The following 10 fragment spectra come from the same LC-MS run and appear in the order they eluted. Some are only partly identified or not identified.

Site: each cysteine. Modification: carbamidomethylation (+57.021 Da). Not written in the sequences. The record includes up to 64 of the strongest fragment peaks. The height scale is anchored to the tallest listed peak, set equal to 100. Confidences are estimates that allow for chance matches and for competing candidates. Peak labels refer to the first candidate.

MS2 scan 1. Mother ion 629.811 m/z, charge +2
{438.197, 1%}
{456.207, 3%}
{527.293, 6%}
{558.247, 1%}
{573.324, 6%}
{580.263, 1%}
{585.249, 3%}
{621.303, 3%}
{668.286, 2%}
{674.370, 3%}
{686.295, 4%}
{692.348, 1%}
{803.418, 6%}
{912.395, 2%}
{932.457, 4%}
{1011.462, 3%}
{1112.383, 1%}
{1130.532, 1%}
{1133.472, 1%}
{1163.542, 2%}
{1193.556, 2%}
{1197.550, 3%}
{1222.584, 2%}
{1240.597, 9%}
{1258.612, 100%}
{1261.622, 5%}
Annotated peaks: {"438.197": "b(4)-H2O", "456.207": "b(4)", "573.324": "y(5)", "585.249": "b(5)", "621.303": "p-NH3++", "668.286": "b(6)-H2O", "674.370": "y(6)", "686.295": "b(6)", "803.418": "y(7)", "912.395": "b(8)", "932.457": "y(8)", "1011.462": "b(9)", "1258.612": "p"}
Shortlist:
- (pyro)-ESKEETPEVTK (tentative)

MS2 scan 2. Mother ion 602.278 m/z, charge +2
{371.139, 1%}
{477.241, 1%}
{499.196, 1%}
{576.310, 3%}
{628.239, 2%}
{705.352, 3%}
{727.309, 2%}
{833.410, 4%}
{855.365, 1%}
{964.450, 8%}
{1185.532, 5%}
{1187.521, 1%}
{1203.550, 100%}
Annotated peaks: {"371.139": "b(3)", "477.241": "y(4)", "499.196": "b(4)", "576.310": "y(5)", "628.239": "b(5)", "705.352": "y(6)", "727.309": "b(6)", "833.410": "y(7)", "855.365": "b(7)", "964.450": "y(8)"}
Shortlist:
- QE(-h2o)MQEVQSSR (fairly confident)
Elemental formula: C47H78N16O19S
Calculated monoisotopic mass: 1202.5350 Da
Bonds covered: 6 of 9
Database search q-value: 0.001
Species: Mus musculus

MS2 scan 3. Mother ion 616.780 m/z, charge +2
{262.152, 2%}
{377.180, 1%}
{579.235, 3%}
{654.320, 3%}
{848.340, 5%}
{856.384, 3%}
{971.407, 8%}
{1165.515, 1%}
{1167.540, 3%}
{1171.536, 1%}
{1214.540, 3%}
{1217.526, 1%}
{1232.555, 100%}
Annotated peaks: {"262.152": "y(2)", "377.180": "y(3)", "579.235": "y(5)", "654.320": "b(6)", "848.340": "y(8)", "856.384": "b(8)", "971.407": "b(9)", "1232.555": "p"}
Shortlist:
- (fo)-ISRPGDSDDSR (doubtful)

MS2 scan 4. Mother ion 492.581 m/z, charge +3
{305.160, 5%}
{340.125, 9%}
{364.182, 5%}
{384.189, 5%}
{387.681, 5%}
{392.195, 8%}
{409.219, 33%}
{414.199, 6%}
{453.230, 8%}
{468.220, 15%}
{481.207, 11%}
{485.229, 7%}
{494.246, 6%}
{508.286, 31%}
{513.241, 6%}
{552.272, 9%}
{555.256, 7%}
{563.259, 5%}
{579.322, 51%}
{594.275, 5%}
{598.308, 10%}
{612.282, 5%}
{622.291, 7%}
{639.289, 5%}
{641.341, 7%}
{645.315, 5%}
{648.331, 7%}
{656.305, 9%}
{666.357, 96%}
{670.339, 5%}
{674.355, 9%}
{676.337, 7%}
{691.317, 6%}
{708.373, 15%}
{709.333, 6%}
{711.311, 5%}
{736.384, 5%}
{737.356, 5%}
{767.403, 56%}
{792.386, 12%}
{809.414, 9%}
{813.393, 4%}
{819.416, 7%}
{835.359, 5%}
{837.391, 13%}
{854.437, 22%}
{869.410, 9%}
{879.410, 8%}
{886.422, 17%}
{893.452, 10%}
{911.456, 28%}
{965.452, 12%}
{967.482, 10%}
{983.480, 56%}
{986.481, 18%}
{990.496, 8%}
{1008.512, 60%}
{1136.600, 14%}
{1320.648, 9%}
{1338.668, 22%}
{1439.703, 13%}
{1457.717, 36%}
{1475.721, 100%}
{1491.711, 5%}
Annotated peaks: {"305.160": "y(2)-NH3", "340.125": "b(3)", "392.195": "y(3)-NH3", "409.219": "y(3)", "468.220": "b(4)", "508.286": "y(4)", "579.322": "y(5)", "622.291": "b(6)", "666.357": "y(6)", "691.317": "b(7)-H2O", "709.333": "b(7)", "767.403": "y(7)", "854.437": "y(8)", "893.452": "y(9)-H2O", "911.456": "y(9)", "990.496": "y(10)-H2O", "1008.512": "y(10)", "1136.600": "y(11)", "1320.648": "y(13)-H2O", "1338.668": "y(13)", "1475.721": "p"}
Shortlist:
- HSDKPGSTSAVSFR (confident)
Elemental formula: C62H98N20O22
Calculated monoisotopic mass: 1474.7165 Da
Bonds covered: 10 of 13
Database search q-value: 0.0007
Species: Mus musculus
Peptide ends: one end was not made by the enzyme

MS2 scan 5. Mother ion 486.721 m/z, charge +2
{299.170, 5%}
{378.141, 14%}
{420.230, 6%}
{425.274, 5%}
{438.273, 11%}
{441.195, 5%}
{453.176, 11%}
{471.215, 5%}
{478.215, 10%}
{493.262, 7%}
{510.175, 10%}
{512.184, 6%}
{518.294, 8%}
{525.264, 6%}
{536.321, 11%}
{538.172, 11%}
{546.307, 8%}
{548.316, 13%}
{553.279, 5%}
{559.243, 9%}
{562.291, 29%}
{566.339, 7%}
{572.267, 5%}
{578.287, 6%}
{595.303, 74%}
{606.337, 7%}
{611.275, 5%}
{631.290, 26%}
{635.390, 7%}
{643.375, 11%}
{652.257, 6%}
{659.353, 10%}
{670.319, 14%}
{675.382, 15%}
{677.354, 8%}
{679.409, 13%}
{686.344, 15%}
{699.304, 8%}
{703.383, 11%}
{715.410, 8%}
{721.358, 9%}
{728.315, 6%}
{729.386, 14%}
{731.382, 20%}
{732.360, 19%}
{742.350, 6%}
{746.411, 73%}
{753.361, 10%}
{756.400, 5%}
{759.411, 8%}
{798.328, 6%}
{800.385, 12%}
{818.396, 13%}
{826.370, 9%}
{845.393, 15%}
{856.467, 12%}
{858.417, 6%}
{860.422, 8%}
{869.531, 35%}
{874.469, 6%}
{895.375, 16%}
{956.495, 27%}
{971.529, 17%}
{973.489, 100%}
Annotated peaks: {"378.141": "b(3)", "510.175": "a(4)", "538.172": "b(4)", "595.303": "y(4)", "732.360": "y(5)", "798.328": "b(6)", "826.370": "y(6)-NH3"}
Shortlist:
- EE(-h2o)HCIFR (tentative)
- E(-h2o)EHCIFR (doubtful)

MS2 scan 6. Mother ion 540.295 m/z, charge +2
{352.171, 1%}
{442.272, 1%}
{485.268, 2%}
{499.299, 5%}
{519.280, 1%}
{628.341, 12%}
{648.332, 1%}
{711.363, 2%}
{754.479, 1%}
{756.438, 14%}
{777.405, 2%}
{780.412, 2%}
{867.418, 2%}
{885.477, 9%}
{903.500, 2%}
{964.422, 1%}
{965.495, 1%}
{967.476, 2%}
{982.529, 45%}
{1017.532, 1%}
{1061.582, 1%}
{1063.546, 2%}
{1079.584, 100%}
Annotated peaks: {"442.272": "y(4)", "499.299": "y(5)", "628.341": "y(6)", "756.438": "y(7)", "885.477": "y(8)", "965.495": "y(9)-NH3", "982.529": "y(9)", "1079.584": "p"}
Shortlist:
- PPEKEGGLPR (confident)
Elemental formula: C47H78N14O15
Calculated monoisotopic mass: 1078.5771 Da
Bonds covered: 6 of 9
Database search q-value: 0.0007
Peptide ends: one end was not made by the enzyme

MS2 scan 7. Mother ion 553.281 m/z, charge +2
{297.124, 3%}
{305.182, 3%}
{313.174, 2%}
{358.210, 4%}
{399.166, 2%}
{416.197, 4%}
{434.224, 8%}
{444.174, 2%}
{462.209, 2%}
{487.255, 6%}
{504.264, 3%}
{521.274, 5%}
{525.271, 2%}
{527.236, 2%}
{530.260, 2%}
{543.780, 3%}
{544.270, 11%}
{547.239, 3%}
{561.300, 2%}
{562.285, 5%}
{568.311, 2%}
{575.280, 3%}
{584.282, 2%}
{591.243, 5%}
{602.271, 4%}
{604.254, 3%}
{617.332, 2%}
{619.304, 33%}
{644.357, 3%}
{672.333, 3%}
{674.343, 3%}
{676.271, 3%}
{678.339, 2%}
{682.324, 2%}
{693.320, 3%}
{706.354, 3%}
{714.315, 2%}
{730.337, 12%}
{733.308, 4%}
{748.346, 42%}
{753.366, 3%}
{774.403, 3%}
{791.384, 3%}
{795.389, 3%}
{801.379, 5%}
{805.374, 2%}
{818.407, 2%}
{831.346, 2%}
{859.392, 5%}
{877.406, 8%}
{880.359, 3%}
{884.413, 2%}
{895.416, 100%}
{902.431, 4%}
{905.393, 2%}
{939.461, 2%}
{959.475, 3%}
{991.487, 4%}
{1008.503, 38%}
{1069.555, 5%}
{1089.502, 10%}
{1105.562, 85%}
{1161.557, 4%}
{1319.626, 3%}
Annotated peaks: {"305.182": "y(3)", "358.210": "b(3)", "434.224": "y(4)", "444.174": "internal EGQE", "487.255": "b(4)", "544.270": "b(5)", "562.285": "y(5)", "602.271": "y(6)-NH3", "619.304": "y(6)", "672.333": "b(6)", "730.337": "y(7)-H2O", "748.346": "y(7)", "801.379": "b(7)", "877.406": "y(8)-H2O", "884.413": "b(8)-H2O", "895.416": "y(8)", "902.431": "b(8)", "1008.503": "y(9)"}
Shortlist:
- PLFEGQETGK (confident)
Elemental formula: C49H76N12O17
Calculated monoisotopic mass: 1104.5451 Da
Bonds covered: 8 of 9
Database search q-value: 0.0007
Species: Mus musculus
Peptide ends: one end was not made by the enzyme

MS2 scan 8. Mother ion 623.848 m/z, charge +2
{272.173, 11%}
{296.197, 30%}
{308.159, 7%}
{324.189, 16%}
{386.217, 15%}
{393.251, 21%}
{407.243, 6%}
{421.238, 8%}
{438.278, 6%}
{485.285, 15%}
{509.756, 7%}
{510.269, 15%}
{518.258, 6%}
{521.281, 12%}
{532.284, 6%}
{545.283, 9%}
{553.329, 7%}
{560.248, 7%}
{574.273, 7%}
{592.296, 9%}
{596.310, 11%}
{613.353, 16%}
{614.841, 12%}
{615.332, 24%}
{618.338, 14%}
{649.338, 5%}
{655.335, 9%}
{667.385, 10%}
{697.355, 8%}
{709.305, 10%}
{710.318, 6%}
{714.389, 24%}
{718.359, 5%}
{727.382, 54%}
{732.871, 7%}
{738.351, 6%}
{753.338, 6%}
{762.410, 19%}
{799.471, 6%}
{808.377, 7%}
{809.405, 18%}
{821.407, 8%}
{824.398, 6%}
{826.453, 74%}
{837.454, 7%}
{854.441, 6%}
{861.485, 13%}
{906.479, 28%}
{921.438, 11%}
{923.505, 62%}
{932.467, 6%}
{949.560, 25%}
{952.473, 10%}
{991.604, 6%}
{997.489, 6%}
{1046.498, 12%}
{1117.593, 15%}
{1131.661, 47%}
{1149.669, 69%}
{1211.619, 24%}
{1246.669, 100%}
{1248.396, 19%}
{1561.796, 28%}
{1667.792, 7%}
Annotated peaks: {"272.173": "y(2)", "296.197": "a(3)", "308.159": "internal N(-nh3)IP", "324.189": "b(3)", "386.217": "y(3)", "393.251": "a(4)", "421.238": "b(4)", "485.285": "y(4)", "596.310": "y(5)-NH3", "613.353": "y(5)", "614.841": "p-H2O++", "615.332": "p-NH3++", "727.382": "y(6)", "762.410": "b(7)", "826.453": "y(7)", "861.485": "b(8)", "906.479": "y(8)-NH3", "923.505": "y(8)"}
Shortlist:
- LN(-nh3)IPVNQVNPR (leaning)

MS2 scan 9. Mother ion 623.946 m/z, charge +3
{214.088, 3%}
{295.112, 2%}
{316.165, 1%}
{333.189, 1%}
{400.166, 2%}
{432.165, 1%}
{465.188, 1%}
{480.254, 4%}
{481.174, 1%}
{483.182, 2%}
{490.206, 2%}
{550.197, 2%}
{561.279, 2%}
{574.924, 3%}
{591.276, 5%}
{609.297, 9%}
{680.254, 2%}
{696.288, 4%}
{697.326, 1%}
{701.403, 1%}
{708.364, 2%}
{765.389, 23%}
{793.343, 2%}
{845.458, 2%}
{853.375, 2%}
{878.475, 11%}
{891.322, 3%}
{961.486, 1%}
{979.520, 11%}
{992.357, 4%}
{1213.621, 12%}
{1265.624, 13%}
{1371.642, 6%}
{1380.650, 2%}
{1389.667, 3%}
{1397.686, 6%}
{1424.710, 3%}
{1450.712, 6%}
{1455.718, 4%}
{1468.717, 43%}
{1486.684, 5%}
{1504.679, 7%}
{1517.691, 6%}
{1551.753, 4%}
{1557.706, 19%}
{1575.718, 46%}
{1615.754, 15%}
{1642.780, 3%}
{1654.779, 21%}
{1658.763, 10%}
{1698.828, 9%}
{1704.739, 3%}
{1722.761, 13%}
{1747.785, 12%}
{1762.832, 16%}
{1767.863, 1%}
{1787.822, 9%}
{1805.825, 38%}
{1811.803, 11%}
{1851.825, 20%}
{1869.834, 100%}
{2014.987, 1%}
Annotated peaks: {"295.112": "b(2)", "316.165": "y(3)-NH3", "333.189": "y(3)", "480.254": "y(4)", "481.174": "b(4)", "574.924": "y(15)+++", "609.297": "y(5)", "708.364": "y(6)", "765.389": "y(7)", "853.375": "y(15)-NH3++", "878.475": "y(8)", "891.322": "b(7)", "979.520": "y(9)", "992.357": "b(8)", "1371.642": "y(12)-H2O", "1389.667": "y(12)", "1486.684": "y(13)-H2O", "1504.679": "y(13)", "1557.706": "y(14)-H2O", "1575.718": "y(14)", "1658.763": "y(15)-CH4SO", "1704.739": "y(15)-H2O", "1722.761": "y(15)", "1869.834": "p"}
Shortlist:
- FM(ox)ADCPH(ox)TIGVEFGTR (tentative)
- FM(ox)ADCP(ox)HTIGVEFGTR (doubtful)

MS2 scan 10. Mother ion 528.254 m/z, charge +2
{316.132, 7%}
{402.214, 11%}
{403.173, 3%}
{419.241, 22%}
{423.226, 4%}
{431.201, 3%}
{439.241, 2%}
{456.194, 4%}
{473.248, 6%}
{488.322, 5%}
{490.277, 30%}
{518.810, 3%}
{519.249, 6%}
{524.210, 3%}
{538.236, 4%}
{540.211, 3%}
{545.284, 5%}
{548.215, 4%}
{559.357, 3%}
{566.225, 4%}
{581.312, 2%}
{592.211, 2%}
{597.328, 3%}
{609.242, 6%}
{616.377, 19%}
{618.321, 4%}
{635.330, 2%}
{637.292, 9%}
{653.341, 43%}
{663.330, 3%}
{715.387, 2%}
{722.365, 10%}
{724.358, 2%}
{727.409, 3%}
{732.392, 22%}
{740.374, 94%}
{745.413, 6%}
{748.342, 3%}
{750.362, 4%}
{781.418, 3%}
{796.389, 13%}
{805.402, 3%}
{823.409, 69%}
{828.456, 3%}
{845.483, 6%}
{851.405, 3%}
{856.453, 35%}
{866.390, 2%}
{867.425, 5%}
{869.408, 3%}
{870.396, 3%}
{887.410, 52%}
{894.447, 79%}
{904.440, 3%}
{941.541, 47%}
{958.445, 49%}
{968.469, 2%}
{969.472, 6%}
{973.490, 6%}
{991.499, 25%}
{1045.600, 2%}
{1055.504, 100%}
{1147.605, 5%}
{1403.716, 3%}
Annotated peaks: {"316.132": "b(3)", "402.214": "y(3)-NH3", "419.241": "y(3)", "473.248": "y(4)-NH3", "490.277": "y(4)", "519.249": "p-H2O++", "538.236": "a(5)", "548.215": "b(5)-H2O", "566.225": "b(5)", "653.341": "y(5)", "722.365": "y(6)-H2O", "740.374": "y(6)", "823.409": "y(7)-CH4SO", "869.408": "y(7)-H2O", "887.410": "y(7)", "894.447": "y(8)-CH4SO", "958.445": "y(8)", "1055.504": "p"}
Shortlist:
- PAM(ox)SYAPFR (confident)
Elemental formula: C48H70N12O13S
Calculated monoisotopic mass: 1054.4906 Da
Bonds covered: 6 of 8
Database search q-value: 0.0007
Species: Mus musculus
Peptide ends: one end was not made by the enzyme

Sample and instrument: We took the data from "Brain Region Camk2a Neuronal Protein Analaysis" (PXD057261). The sample was taken from Mus musculus. Brain tissue sonicated in urea/SDS lysis buffer, lipid and nucleic acid removal, pre-clearing, enrichment of azide-labelled proteins on DBCO agarose beads, digestion, desalting; nanoElute C18 25 cm, 32 min gradient, timsTOF Pro DDA-PASEF. Recorded for this sample: extract: BONCAT-labelled protein enrichment (DBCO beads). The peptides result from digestion with trypsin. Spectra from timsTOF Pro.